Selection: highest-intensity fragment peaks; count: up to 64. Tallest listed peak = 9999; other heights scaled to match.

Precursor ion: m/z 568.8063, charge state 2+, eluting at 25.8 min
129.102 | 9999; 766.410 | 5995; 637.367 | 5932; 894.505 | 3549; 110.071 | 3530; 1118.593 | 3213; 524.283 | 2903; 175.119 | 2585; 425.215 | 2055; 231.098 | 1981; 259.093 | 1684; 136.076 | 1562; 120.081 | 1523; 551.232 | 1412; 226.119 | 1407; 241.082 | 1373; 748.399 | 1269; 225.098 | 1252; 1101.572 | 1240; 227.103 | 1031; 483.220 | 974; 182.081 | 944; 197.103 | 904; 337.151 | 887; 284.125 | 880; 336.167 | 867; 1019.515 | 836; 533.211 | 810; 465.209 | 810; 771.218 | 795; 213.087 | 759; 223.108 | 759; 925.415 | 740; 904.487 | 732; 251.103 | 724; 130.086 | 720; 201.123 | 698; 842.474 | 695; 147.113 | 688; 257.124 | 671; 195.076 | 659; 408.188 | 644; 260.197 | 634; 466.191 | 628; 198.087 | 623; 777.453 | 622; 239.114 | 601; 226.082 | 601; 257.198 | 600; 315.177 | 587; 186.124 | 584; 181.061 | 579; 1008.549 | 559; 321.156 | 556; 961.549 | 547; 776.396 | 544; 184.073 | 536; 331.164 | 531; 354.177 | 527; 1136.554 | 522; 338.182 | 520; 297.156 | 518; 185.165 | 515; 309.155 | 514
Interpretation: QNKELVSYR
ID confidence: 99%
Modified residues: none
Elemental formula: C49H81N15O16
Monoisotopic mass: 1135.5986 Da
Precursor mass error: -0.5 ppm
Intensity explained: 37%
Bonds covered: 8 of 8
Taxon: Homo sapiens
Labelled peaks:
129.102 | 9999 unknown; 766.410 | 5995 y(6); 637.367 | 5932 y(5); 894.505 | 3549 y(7); 110.071 | 3530 unknown; 1118.593 | 3213 unknown; 524.283 | 2903 y(4); 175.119 | 2585 y(1); 425.215 | 2055 y(3); 231.098 | 1981 unknown; 259.093 | 1684 unknown; 136.076 | 1562 immonium Y; 120.081 | 1523 unknown; 551.232 | 1412 unknown; 226.119 | 1407 unknown; 241.082 | 1373 unknown; 748.399 | 1269 y(6)-H2O; 225.098 | 1252 b(2)-H2O; 1101.572 | 1240 unknown; 227.103 | 1031 unknown; 483.220 | 974 b(4)-NH3; 182.081 | 944 unknown; 197.103 | 904 unknown; 337.151 | 887 unknown; 284.125 | 880 unknown; 336.167 | 867 unknown; 1019.515 | 836 unknown; 533.211 | 810 unknown; 465.209 | 810 unknown; 771.218 | 795 unknown; 213.087 | 759 unknown; 223.108 | 759 unknown; 925.415 | 740 unknown; 904.487 | 732 unknown; 251.103 | 724 unknown; 130.086 | 720 unknown; 201.123 | 698 unknown; 842.474 | 695 unknown; 147.113 | 688 unknown; 257.124 | 671 unknown; 195.076 | 659 unknown; 408.188 | 644 y(3)-NH3; 260.197 | 634 unknown; 466.191 | 628 unknown; 198.087 | 623 unknown; 777.453 | 622 unknown; 239.114 | 601 unknown; 226.082 | 601 b(2)-NH3; 257.198 | 600 unknown; 315.177 | 587 unknown; 186.124 | 584 unknown; 181.061 | 579 unknown; 1008.549 | 559 y(8); 321.156 | 556 y(2)-NH3; 961.549 | 547 unknown; 776.396 | 544 unknown; 184.073 | 536 unknown; 331.164 | 531 unknown; 354.177 | 527 b(3)-NH3; 1136.554 | 522 unknown; 338.182 | 520 y(2); 297.156 | 518 unknown; 185.165 | 515 unknown; 309.155 | 514 unknown

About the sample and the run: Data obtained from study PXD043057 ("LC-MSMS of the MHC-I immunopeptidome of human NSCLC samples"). Material from Homo sapiens was analysed. Frozen tumor tissue homogenized in CHAPS lysis buffer; MHC I complexes immunoprecipitated with W6/32 antibody beads, acid-eluted, peptides desalted on C18 stage tips; label-free nanoLC-MS/MS (C18, positive mode) on Q Exactive HF or Orbitrap Exploris 480. Conditions of this sample: material: lung tumor tissue; clinical group: non-small cell lung carcinoma; extract: MHC class I immunoprecipitation (W6/32), eluted peptides. These peptides were analyzed without prior protease digestion.